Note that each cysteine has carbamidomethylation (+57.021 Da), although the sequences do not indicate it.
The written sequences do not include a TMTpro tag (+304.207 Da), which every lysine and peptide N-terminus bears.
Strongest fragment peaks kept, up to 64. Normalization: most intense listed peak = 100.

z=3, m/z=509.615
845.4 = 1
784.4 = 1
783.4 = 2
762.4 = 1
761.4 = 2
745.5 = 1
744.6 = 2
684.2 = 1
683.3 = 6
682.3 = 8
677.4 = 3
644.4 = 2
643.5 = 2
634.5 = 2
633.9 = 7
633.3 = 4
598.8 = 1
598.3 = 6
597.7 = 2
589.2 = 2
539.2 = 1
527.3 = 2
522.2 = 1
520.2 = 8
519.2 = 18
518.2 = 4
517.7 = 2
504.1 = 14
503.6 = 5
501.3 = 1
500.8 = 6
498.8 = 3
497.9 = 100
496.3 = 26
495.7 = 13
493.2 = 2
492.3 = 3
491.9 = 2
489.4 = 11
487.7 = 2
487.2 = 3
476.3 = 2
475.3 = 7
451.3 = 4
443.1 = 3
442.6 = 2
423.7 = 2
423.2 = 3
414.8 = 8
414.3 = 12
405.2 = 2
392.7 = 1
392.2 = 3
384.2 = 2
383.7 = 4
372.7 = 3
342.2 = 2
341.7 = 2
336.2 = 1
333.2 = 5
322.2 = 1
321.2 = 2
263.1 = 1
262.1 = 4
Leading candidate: GLPATTYWASR (very high, 99%)
Modifications: only the fixed ones
Calculated mass: 1525.8214 Da
Intensity explained: 26%
Protein's organism: Streptomyces formicae
Stretches of unproven order: G1-L2, P3-A4, S10-R11
Matched peaks:
m/z 519.2: y(4)
m/z 495.7: b(7)-H2O++
m/z 414.3: b(6)-H2O++
m/z 520.2: y(4) isotope
m/z 682.3: y(5)
m/z 475.3: b(2)
m/z 333.2: y(3)
m/z 633.3: b(9)++
m/z 262.1: y(2)
m/z 423.2: b(6)++
m/z 392.2: y(6)++
m/z 643.5: b(4)
m/z 442.6: y(7)++
m/z 744.6: b(5)
m/z 476.3: b(2) isotope
m/z 745.5: b(5) isotope

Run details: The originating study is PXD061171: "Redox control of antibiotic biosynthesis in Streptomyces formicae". The sample is from Streptomyces formicae. The enzyme used for digestion was trypsin. The measurements used Orbitrap Eclipse as the mass spectrometer and CID for fragmentation. Expect fragment mass errors of up to 0.5 m/z.